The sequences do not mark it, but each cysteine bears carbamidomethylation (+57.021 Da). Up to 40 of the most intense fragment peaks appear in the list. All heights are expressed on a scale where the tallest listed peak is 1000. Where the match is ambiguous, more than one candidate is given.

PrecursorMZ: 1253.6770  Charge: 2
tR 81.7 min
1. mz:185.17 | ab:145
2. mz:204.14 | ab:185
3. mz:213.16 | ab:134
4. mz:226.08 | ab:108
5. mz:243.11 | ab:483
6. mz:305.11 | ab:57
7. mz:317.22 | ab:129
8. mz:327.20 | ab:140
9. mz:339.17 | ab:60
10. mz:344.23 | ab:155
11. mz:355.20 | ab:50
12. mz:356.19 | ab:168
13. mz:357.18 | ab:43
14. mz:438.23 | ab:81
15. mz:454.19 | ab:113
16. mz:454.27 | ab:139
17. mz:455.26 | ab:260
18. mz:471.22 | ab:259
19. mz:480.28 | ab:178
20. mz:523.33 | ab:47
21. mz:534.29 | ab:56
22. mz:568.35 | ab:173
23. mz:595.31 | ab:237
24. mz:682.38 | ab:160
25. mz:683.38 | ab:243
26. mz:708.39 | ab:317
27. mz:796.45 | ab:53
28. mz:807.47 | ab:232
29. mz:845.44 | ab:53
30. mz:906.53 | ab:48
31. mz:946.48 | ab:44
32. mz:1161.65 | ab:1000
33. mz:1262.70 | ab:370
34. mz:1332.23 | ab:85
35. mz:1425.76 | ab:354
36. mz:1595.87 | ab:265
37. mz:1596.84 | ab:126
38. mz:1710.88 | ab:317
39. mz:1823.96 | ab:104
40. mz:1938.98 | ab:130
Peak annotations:
204.14 y2 +GK
317.22 y3 +L
480.28 y4 +Y
595.31 y5 +D
708.39 y6 +I
807.47 y7 +V
906.53 y8 +V
1161.65 y11 +PGT
1262.70 y12 +T
1425.76 y13 +Y
1595.87 y15 +GL
1710.88 y16 +D
1823.96 y17 +I
1938.98 y18 +D
213.16 b2 +LV
327.20 b3 +N
455.26 b4 +Q
568.35 b5 +L
683.38 b6 +D
796.45 b7 +I
438.23 b4-NH3
185.17 a2
243.11 internal NQ
355.20 internal PGTV
356.19 internal NQL
357.18 internal QLD
454.27 internal PGTVV
471.22 internal NQLD
Call: LVNQLDIDGLYTPGTVVIDYLGK
Confidence: 99%
Mods: none; Theoretical neutral mass: 2505.3367 Da; Precursor mass error: +1.1 ppm; Intensity explained: 85%; Bonds covered: 17 of 22

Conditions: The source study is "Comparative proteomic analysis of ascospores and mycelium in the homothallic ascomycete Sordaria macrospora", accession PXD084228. The biological source of the sample is Sordaria macrospora. The sample: genotype: wild type; medium: SWG medium. Digestion: trypsin. Recorded with HCD fragmentation (instrument: Q Exactive HF).